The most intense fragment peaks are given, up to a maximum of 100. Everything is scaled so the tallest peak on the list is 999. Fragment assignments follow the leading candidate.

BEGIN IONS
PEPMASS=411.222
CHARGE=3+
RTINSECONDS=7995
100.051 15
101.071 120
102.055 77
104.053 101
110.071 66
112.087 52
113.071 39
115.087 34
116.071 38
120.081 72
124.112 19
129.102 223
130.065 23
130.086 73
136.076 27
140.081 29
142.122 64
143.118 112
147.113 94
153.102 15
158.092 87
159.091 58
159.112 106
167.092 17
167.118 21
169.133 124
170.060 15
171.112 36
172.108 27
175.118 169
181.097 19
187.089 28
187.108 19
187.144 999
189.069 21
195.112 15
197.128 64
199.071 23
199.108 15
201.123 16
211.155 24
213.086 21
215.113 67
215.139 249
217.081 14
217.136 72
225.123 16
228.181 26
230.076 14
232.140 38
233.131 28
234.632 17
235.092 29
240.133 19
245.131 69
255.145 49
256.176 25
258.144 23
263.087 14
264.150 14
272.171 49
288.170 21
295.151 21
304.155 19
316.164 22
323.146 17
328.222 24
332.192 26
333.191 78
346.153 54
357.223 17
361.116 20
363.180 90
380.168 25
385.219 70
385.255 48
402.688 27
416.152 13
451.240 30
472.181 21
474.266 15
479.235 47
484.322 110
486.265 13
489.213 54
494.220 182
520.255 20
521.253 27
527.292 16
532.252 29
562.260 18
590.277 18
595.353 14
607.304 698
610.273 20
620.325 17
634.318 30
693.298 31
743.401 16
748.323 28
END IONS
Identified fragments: imm E 102.06; imm M 104.05; imm R-17 112.09; b2-17^2 120.08; y1-17 158.09; y1 175.12; a2 228.18; y2-17 255.15; b2 256.18; y2 272.17; a3 357.22; b3 385.22; y3 385.26; y4 484.32; b4 532.25; y5-18 595.35; b6 748.32
Shortlist: {"RVEM[Oxidation]SEVLPR": "90%"}
PTMs: oxidation on M4 | Chemical formula: C51H90N16O17S | Calculated mass: 1230.6391 Da | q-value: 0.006 | From protein: BMA-PQN-22 (Bma-pqn-22, A0A4E9ETY6) | Species: Brugia malayi | Precursor neutral mass: 1230.644 Da

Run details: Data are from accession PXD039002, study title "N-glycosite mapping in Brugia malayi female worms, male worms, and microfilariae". Taxon: Brugia malayi. The peptides come from proteins digested with trypsin. The measurements were made on Q Exactive.